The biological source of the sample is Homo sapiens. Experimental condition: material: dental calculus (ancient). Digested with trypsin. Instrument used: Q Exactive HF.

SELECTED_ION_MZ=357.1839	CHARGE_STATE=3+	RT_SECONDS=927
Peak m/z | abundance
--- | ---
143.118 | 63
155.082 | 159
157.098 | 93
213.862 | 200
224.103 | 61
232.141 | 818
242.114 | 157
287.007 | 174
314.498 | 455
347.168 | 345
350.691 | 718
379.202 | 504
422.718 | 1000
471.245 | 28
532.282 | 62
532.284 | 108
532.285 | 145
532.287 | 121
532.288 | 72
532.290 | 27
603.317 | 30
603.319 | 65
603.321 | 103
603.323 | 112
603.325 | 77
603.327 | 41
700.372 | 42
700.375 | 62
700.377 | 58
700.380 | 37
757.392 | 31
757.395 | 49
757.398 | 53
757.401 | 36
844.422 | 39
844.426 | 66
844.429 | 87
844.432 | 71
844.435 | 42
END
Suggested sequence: AGPSGPAGKDGR (0.99)
Modifications: none
Matched intensity: 72%
Cleavages seen: 8 of 11
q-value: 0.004
Protein: Collagen alpha-2(I) chain (COL1A2, P08123)
Taxon: Homo sapiens
Precursor neutral mass: 1068.530 Da
Peptide ends: one end was not made by the enzyme
Fragment matches: 232.141 y2; 347.168 y3; 532.284 y5; 603.321 y6; 700.375 y7; 350.691 y7^2+; 757.395 y8; 379.202 y8^2+; 844.426 y9; 422.718 y9^2+; 471.245 y10^2+; 314.498 y10^3+; 155.082 int(GP); 224.103 int(GPS-H2O); 242.114 int(GPS)